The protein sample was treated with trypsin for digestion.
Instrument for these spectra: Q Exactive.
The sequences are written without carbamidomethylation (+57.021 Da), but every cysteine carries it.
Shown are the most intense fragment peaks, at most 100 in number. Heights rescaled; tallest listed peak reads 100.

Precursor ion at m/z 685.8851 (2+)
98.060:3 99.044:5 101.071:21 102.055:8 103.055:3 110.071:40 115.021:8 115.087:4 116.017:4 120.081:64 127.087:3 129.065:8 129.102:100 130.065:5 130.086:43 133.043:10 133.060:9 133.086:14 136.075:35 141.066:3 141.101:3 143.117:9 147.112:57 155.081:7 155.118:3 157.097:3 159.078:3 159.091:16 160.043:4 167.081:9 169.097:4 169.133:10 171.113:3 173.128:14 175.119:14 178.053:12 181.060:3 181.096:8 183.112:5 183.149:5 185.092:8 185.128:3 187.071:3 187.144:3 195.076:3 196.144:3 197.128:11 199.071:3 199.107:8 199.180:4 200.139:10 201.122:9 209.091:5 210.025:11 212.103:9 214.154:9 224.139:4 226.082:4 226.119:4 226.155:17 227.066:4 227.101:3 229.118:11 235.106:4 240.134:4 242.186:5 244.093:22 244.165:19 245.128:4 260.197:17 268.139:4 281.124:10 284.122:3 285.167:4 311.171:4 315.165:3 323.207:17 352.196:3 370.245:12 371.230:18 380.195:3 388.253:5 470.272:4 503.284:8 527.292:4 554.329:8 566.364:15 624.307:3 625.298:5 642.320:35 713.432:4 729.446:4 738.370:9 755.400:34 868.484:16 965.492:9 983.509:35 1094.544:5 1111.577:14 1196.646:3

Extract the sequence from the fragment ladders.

Charge 2+ and m/z 685.8851 put the neutral mass of the precursor at 1369.756 Da.

Here is the y series, read from the C-terminus and starting from water plus a proton (19.018):
y1 147.112: +128.094 = K
y2 260.197: +113.085 = L/I
y3 388.253: +128.056 = Q
y4 503.284: +115.031 = D
y6 729.446: +226.162 = perhaps L/I + L/I
The whole peptide (MH+) lies 641.32 above the last y ion, matching an unread stretch

b ions read from the N-terminal end; the starting point is a proton (1.007):
b2 285.167: +284.160 = tentatively Q + R, order unknown
b4 527.292: +242.125 = tentatively E + L/I, or K + N, order unknown
b5 642.320: +115.028 = D
b6 755.400: +113.080 = L/I
b7 868.484: +113.084 = L/I
b8 983.509: +115.025 = D
b9 1111.577: +128.068 = Q
From the final b ion to the whole peptide (MH+ minus water): 241.18 = tentatively K + L/I, order unknown

That gives <284.160><242.125>DLLDQLK; these steps do not settle the rest. Leu and Ile weigh the same, so both are written L.

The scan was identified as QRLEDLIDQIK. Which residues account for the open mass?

QR weighs 284.160, for the gap of 284.160.
LE weighs 242.127, for the gap of 242.125.
Peptide mass: 1369.757 Da (calculated).

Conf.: confident, 99%
Marked peaks: 147.112 [y(1) +K]; 260.197 [y(2) +I]; 388.253 [y(3) +Q]; 503.284 [y(4) +D]; 729.446 [y(6) +LI]; 285.167 [b(2) +QR]; 527.292 [b(4) +LE]; 642.320 [b(5) +D]; 755.400 [b(6) +L]; 868.484 [b(7) +I]; 983.509 [b(8) +D]; 1111.577 [b(9) +Q]; 129.102 [y(1)-H2O]; 130.086 [y(1)-NH3]; 242.186 [y(2)-H2O]; 370.245 [y(3)-H2O]; 371.230 [y(3)-NH3]; 268.139 [b(2)-NH3]; 624.307 [b(5)-H2O]; 625.298 [b(5)-NH3]; 738.370 [b(6)-NH3]; 965.492 [b(8)-H2O]; 1094.544 [b(9)-NH3]; 101.071 [a(1)]; 102.055 [imm(E)]